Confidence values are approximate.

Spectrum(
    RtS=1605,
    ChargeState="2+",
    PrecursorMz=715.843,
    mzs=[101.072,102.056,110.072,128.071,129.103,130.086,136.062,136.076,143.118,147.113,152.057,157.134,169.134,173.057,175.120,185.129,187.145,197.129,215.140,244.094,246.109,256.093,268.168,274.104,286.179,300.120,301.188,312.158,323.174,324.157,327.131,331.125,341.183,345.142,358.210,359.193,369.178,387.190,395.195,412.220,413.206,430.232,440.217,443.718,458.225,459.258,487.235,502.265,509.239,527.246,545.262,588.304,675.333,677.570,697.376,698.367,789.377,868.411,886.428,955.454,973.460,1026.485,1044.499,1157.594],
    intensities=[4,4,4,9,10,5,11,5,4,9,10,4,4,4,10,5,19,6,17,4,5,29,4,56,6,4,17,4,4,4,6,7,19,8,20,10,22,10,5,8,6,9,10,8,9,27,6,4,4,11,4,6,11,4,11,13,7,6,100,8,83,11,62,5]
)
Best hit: GDTLASPNSETGPGK - secure
Modifications: none
Formula: C58H95N17O25
Bond coverage: 12 of 14
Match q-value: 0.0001
From protein: Rho GTPase-activating protein 25 (ARHGAP25, P42331)
Location: 528-542
Taxon: Homo sapiens
Observed mass: 1429.671 Da
Annotation: 102.056: imm E, 129.103: y1-H2O, 130.086: y1-NH3, 147.113: y1, 157.134: internal-LA-CO, 173.057: b2, 185.129: internal-LA, 187.145: internal-TL-CO, 197.129: internal-TL-H2O, 215.140: internal-TL, 246.109: a3, 256.093: b3-H2O, 268.168: internal-TLA-H2O, 274.104: b3, 286.179: internal-TLA, 301.188: y3, 331.125: internal-NSE, 341.183: y4-NH3, 358.210: y4, 359.193: a4, 369.178: b4-H2O, 387.190: b4, 395.195: y8++, 430.232: a5, 440.217: b5-H2O, 443.718: y9++, 458.225: b5, 459.258: y5, 487.235: y10++, 527.246: b6-H2O, 545.262: b6, 588.304: y6, 675.333: y7, 789.377: y8, 868.411: y9-H2O, 886.428: y9, 955.454: y10-H2O, 973.460: y10, 1026.485: y11-H2O, 1044.499: y11, 1157.594: y12

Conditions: The biological source of the sample is Homo sapiens. The sample: time: 7 h; method: label-free. Proteins were subjected to digestion with trypsin. Which fragmentation method? HCD.